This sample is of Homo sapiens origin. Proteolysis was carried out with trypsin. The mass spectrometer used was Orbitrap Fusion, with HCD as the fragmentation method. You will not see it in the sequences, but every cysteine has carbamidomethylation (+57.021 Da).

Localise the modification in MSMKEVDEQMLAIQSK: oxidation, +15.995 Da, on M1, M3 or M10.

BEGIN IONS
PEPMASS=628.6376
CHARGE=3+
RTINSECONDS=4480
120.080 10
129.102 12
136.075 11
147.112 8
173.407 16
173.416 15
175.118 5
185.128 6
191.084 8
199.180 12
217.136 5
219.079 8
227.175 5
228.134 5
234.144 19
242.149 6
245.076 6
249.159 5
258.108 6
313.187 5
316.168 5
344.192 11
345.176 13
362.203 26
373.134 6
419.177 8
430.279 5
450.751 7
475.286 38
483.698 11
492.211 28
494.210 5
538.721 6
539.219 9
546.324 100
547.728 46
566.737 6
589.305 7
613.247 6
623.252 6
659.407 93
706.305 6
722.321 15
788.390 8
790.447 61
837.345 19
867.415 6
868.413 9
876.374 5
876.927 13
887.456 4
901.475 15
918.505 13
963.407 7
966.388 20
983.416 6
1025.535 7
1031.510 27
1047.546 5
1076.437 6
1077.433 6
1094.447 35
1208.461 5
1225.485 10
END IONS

Site = M3; peptide = MSM[Oxidation]KEVDEQMLAIQSK. Supporting ion data: b2 at 219.079 and y15++ at 876.927. Fit: M3, not M1. The ion evidence from b9++ at 547.728, y7 at 790.447 and b9 at 1094.447 matches a modified M3 and not a modification on M10.

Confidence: fairly confident, 95%
Explained peaks:
y1 147.112
y2 234.144
y3 362.203
y4 475.286
y5 546.324
y6 659.407
y7 790.447
y8 918.505
y9 1047.546
y15++ 876.927
b2 219.079
b4 494.210
b5 623.252
b6 722.321
b7 837.345
b7++ 419.177
b8 966.388
b8++ 483.698
b9 1094.447
b9++ 547.728
b10 1225.485
b10++ 613.247
y1-H2O 129.102
y3-H2O 344.192
y3-NH3 345.176
y8-NH3 901.475
y8-H2O++ 450.751
y15-NH3++ 868.413
b9-H2O 1076.437
b9-H2O++ 538.721
b9-NH3++ 539.219
b10-NH3 1208.461
a2 191.084
int LA 185.128
int IQ 242.149
int DE 245.076
int EQ 258.108
int AIQ 313.187
int MLA 316.168
int DEQ 373.134
int SM[Oxidation]KE 492.211
b9-H2O M+1 1077.433